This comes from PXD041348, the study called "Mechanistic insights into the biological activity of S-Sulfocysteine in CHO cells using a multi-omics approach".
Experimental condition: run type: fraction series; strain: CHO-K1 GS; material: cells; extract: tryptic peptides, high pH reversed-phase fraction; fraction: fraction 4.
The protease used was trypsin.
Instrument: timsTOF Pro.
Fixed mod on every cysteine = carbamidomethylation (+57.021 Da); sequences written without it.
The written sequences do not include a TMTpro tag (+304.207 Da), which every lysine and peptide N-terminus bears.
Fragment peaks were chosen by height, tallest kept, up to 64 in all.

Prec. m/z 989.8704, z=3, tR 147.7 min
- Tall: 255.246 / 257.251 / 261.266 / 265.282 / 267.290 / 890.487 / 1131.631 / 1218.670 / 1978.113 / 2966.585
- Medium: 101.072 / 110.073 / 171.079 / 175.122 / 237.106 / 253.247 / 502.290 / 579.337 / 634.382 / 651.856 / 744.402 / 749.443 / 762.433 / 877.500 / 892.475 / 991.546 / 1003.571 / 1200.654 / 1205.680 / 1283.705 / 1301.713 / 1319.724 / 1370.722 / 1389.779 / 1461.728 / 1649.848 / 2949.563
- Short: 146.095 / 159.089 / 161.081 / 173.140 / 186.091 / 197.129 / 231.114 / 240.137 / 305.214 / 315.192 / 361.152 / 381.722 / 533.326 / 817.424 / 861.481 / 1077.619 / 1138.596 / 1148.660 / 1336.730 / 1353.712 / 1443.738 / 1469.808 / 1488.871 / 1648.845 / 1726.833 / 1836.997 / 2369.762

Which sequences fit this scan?
DITQQLQSTCVALGASIQGLPGHIR (99%)

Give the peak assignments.
mz,ion
1131.631,b_7+
1218.670,b_8+
890.487,b_5+
1301.713,b_9-H2O+
579.337,y_5+
1003.571,b_6+
1319.724,b_9+
1205.680,y_12+
762.433,b_4+
877.500,y_8+
110.073,H immonium
749.443,y_7+
1649.848,b_12+
1200.654,b_8-H2O+
1389.779,y_14+
175.122,y_1+
1461.728,b_10-H2O+
101.072,Q immonium
634.382,b_3+
1488.871,y_15+
1077.619,y_10+
1836.997,y_18+
305.214,intact tag
533.326,b_2+
361.152,TCV internal
1148.660,y_11+

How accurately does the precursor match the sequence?
-1.3 ppm, based on a calculated m/z of 989.8717.

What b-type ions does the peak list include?
b2, b3, b4, b5, b6, b7, b8, b9 and b12.

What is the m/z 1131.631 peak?
At m/z 1131.631: b_7+, corresponding to the first 7 residues (DITQQLQ), charge 1+.